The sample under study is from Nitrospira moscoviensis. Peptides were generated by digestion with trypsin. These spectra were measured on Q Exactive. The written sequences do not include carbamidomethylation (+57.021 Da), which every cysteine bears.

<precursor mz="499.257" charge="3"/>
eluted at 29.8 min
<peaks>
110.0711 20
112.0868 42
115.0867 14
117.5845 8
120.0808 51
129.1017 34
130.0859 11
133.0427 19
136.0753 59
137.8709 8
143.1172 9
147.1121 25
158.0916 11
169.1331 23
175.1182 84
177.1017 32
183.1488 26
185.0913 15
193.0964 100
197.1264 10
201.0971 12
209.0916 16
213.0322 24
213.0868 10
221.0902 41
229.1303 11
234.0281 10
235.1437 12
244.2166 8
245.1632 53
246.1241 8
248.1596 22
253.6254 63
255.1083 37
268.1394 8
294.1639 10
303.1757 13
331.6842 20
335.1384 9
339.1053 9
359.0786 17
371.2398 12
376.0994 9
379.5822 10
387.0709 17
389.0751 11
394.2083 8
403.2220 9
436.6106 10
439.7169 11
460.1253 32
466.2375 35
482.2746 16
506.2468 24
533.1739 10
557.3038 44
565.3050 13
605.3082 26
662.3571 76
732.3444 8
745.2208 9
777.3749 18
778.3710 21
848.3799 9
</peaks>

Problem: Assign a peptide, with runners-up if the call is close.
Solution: HRPDVLCLQETK
Estimated probability: 0.99

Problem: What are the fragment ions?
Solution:
253.63 → b4^2+
112.09 → immonium R-NH3
129.10 → y1-H2O
605.31 → b5
147.11 → y1
506.25 → b4
248.16 → y2
778.37 → y6
110.07 → immonium H
133.04 → immonium C(cam)
439.72 → b7^2+
130.09 → y1-NH3
294.16 → b2